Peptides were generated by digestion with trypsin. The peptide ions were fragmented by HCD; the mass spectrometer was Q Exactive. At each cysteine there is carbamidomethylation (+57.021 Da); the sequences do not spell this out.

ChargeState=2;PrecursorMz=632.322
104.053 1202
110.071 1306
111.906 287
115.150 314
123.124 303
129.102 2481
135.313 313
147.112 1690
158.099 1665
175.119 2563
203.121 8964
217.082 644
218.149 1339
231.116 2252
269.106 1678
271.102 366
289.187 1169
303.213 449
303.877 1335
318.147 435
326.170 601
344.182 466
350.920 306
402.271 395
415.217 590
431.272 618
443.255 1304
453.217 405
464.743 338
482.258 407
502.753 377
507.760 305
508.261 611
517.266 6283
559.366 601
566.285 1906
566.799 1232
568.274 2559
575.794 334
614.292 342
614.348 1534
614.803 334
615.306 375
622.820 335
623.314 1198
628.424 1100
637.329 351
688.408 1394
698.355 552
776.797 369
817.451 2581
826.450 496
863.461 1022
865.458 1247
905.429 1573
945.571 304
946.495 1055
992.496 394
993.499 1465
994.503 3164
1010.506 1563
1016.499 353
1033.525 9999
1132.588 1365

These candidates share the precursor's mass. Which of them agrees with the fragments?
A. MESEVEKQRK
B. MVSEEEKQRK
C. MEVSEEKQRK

B (MVSEEEKQRK). Matched b and y ion counts: 7 for A, 13 for B and 8 for C.

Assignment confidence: 99%
Peak assignments:
| m/z | ion |
|---|---|
| 1033.53 | y8 |
| 203.12 | a2 |
| 517.27 | y8++ |
| 817.45 | y6 |
| 129.10 | y1-H2O |
| 231.12 | b2 |
| 147.11 | y1 |
| 688.41 | y5 |
| 1132.59 | y9 |
| 566.80 | y9++ |
| 104.05 | imm. M |
| 623.31 | p-H2O++ |
| 946.50 | y7 |
| 217.08 | internal SE |
| 431.27 | y3 |
| 508.26 | y8-H2O++ |
| 559.37 | y4 |
| 303.21 | y2 |
| 318.15 | b3 |
| 1016.50 | y8-NH3 |
| 464.74 | y7-H2O++ |